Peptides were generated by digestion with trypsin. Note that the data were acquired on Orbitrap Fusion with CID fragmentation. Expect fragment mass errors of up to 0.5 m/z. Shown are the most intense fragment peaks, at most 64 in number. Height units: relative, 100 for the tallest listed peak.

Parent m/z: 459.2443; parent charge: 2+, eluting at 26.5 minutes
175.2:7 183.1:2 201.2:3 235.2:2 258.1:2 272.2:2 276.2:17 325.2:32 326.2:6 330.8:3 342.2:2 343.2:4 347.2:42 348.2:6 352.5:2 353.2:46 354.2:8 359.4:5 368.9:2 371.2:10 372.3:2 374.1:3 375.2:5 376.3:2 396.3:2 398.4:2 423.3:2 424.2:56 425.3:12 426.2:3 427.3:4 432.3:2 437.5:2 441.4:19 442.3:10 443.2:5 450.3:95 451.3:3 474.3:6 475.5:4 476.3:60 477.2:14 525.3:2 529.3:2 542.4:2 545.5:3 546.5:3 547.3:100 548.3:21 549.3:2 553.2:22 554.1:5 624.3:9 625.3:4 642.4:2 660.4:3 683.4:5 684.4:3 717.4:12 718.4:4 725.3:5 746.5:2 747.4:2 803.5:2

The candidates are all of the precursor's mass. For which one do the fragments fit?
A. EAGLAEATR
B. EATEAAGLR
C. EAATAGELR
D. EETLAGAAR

Answer: A

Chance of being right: 99%
Ions assigned: {"175.2": "y1", "183.1": "b2-18", "201.2": "b2", "258.1": "b3", "276.2": "y2", "343.2": "a4", "347.2": "y3", "353.2": "b4-18", "354.2": "b4-18 13C", "371.2": "b4", "372.3": "b4 13C", "424.2": "b5-18", "425.3": "b5-18 13C", "450.3": "prec-18^2", "476.3": "y4", "477.2": "y4 13C", "529.3": "y5-18", "547.3": "y5", "548.3": "y5 13C", "553.2": "b6-18", "554.1": "b6-18 13C", "624.3": "b7-18", "625.3": "b7-18 13C", "660.4": "y6", "717.4": "y7", "718.4": "y7 13C", "725.3": "b8-18"}